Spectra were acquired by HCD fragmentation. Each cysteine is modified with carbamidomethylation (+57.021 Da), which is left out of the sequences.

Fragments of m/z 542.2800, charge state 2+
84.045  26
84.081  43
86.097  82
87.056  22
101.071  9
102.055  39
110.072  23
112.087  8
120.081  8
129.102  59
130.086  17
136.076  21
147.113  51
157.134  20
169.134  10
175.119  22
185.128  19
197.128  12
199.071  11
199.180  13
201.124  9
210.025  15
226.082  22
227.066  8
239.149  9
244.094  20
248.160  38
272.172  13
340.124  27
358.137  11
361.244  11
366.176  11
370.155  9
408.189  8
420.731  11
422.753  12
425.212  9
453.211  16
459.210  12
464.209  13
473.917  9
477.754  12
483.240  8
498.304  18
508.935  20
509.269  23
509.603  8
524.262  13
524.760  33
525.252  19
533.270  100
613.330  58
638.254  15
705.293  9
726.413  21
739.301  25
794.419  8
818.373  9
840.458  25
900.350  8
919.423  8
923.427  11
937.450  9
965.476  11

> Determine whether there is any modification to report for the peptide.
No modifications to list.

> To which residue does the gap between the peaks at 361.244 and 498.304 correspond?
Subtraction gives 137.060, which matches the residue mass of histidine (H) (137.059).

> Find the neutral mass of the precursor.
1082.545 Da [(m/z − 1.00728) × 2].

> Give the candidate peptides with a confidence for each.
ENNIDHITK (fairly confident)

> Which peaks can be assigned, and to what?
* 84.045 = E-H2O immonium
* 84.081 = K-NH3 immonium
* 86.097 = L/I immonium
* 87.056 = N immonium
* 102.055 = a1
* 110.072 = H immonium
* 129.102 = y1-H2O
* 130.086 = y1-NH3
* 147.113 = y1
* 226.082 = b2-H2O
* 227.066 = b2-NH3
* 244.094 = b2
* 248.160 = y2
* 340.124 = b3-H2O
* 358.137 = b3
* 361.244 = y3
* 366.176 = IDH internal
* 420.731 = y7 2+
* 453.211 = b4-H2O
* 477.754 = y8 2+
* 498.304 = y4
* 533.270 = precursor-H2O 2+
* 613.330 = y5
* 705.293 = b6-H2O
* 726.413 = y6
* 818.373 = b7-H2O
* 840.458 = y7
* 919.423 = b8-H2O

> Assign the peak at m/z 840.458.
m/z 840.458 is labelled y7, which refers to the last 7 residues (NIDHITK), charge 1+.

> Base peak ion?
m/z 533.270 represents precursor-H2O 2+, namely the whole peptide after loss of water.

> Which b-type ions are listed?
b2 and b3.